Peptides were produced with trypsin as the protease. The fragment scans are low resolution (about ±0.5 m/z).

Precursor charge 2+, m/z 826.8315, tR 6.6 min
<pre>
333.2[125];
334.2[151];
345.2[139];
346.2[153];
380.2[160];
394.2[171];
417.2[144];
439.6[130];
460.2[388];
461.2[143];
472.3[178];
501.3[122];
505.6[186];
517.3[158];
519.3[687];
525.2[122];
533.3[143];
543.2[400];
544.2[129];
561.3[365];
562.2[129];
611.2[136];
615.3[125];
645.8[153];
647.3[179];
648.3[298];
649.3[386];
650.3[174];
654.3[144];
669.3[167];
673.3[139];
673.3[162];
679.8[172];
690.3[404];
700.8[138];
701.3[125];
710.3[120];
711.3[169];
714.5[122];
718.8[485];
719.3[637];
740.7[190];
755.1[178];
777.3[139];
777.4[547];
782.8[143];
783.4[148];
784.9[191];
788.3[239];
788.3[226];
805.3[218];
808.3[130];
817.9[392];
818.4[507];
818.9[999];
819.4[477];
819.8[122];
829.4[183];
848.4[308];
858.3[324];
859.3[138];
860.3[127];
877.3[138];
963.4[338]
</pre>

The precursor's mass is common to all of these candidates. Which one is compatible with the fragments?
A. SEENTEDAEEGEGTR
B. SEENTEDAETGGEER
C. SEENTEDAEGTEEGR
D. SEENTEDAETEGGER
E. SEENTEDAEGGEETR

Which one? A, SEENTEDAEEGEGTR.

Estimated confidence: 99%
Fragment ions: 333.2 (y3) | 346.2 (b3) | 460.2 (b4) | 461.2 (b4 isotope) | 501.3 (y5-H2O) | 519.3 (y5) | 533.3 (a5) | 543.2 (b5-H2O) | 561.3 (b5) | 562.2 (b5 isotope) | 648.3 (y6) | 654.3 (y12++) | 673.3 (b6-NH3) | 690.3 (b6) | 718.8 (y13++) | 777.4 (y7) | 783.4 (y14++) | 788.3 (b7-NH3) | 805.3 (b7) | 817.9 (precursor-H2O++) | 848.4 (y8) | 858.3 (b8-H2O) | 963.4 (y9)